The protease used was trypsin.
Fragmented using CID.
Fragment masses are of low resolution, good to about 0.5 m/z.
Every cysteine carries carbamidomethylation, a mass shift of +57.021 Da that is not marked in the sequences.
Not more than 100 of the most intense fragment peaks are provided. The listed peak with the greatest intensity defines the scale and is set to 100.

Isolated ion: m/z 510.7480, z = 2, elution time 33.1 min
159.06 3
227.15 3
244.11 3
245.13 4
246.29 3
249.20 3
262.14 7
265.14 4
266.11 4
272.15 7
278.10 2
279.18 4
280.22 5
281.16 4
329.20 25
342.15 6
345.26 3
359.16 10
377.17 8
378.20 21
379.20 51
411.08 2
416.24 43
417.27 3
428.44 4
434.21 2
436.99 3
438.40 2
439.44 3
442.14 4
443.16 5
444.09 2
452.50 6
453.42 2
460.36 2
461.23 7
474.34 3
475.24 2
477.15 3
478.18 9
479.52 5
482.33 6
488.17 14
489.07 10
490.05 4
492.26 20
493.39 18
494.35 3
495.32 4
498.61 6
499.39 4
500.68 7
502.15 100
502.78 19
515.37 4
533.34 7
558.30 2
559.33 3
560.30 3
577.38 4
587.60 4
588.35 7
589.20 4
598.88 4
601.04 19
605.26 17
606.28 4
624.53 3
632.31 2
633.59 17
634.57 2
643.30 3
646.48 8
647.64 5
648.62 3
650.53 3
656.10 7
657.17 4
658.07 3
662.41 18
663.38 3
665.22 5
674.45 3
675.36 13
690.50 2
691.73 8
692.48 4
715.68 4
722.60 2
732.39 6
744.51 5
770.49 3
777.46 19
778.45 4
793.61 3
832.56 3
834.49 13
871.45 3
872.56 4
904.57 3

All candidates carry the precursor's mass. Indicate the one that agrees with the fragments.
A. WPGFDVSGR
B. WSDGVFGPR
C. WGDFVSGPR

WGDFVSGPR, listed as C. Looking at matched b and y ions, we get 4 for A, 6 for B and 11 for C.

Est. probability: 0.99
Annotation: 244.11 (b2+), 272.15 (y2+), 329.20 (y3+), 359.16 (b3+), 416.24 (y4+), 417.27 (y4+ iso1), 488.17 (b4-H2O+), 502.15 (parent-H2O++), 515.37 (y5+), 605.26 (b5+), 606.28 (b5+ iso1), 662.41 (y6+), 663.38 (y6+ iso1), 777.46 (y7+), 778.45 (y7+ iso1), 834.49 (y8+)